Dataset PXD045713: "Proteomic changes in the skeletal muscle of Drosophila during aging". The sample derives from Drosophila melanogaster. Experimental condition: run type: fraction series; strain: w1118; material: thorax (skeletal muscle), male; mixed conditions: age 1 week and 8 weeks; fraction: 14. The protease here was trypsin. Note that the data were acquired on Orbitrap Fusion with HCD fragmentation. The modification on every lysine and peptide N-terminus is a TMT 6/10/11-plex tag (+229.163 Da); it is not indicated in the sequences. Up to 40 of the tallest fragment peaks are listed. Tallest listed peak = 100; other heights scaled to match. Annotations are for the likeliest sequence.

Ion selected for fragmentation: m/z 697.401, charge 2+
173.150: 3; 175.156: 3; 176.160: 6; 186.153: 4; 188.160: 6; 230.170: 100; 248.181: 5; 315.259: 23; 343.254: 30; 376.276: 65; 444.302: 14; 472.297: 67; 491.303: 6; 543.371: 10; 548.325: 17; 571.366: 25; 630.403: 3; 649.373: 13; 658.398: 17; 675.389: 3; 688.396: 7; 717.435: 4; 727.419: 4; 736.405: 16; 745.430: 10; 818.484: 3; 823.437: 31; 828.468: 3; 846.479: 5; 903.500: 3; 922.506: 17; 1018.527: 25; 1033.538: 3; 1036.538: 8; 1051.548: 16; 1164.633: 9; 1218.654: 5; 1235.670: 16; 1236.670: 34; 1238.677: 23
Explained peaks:
376.276: y1
491.303: y2
548.325: y3
649.373: y4
736.405: y5
823.437: y6
922.506: y7
1051.548: y8
343.254: b1
472.297: b2
571.366: b3
658.398: b4
745.430: b5
846.479: b6
903.500: b7
1018.527: b8
1033.538: y8-18
727.419: b5-18
828.468: b6-18
315.259: a1
444.302: a2
543.371: a3
630.403: a4
717.435: a5
818.484: a6
688.396: parent-18(2+)
230.170: whole tag
Match: LEVSSTGDK
Confidence in the match: very high
Molecular formula: C54[13C]8H106N12[15N]2O21; Matched intensity: 81%; From protein: LD35843p (Dmel\CG8187, Q7K1W5); Residues: 341-349; Species: Drosophila melanogaster; Residues whose order the peaks leave open: none